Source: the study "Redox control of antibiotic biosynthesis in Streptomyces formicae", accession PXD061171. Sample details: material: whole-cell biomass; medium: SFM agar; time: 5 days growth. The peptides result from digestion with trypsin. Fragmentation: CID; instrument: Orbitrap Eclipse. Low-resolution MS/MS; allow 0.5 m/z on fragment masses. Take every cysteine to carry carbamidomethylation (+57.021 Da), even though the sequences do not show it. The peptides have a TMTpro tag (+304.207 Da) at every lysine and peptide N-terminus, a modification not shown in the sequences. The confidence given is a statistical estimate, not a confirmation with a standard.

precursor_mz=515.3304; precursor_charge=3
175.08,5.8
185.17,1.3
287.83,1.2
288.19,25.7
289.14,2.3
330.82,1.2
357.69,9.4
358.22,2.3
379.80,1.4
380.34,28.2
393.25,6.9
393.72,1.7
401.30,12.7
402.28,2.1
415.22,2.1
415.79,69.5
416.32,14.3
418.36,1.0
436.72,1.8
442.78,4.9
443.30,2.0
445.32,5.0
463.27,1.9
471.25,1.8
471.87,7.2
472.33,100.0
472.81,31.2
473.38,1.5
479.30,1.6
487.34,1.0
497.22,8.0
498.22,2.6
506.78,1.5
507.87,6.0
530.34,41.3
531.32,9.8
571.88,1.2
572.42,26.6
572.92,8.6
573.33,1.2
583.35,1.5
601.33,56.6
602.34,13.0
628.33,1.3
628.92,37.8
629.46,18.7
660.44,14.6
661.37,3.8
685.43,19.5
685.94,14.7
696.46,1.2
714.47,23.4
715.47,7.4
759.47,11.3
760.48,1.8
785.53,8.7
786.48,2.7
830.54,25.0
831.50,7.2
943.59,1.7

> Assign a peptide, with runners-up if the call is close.
- ILEVALAELLR - confident, 99%

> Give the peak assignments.
175.08 (y1), 288.19 (y2), 357.69 (y6++), 380.34 (b4++), 393.25 (y7++), 401.30 (y3), 402.28 (y3 13C), 415.79 (b5++), 442.78 (y8++), 472.33 (b6++), 530.34 (y4), 572.42 (b8++), 601.33 (y5), 602.34 (y5 13C), 628.92 (b9++), 660.44 (b3), 661.37 (b3 13C), 685.43 (b10++), 714.47 (y6), 715.47 (y6 13C), 759.47 (b4), 760.48 (b4 13C), 785.53 (y7), 786.48 (y7 13C), 830.54 (b5), 831.50 (b5 13C), 943.59 (b6)

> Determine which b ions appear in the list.
b3, b4, b5, b6, b8, b9 and b10.

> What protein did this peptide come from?
Transcriptional regulator, TetR family (KY5_5562c, A0A291QFK3), residues 14 to 24.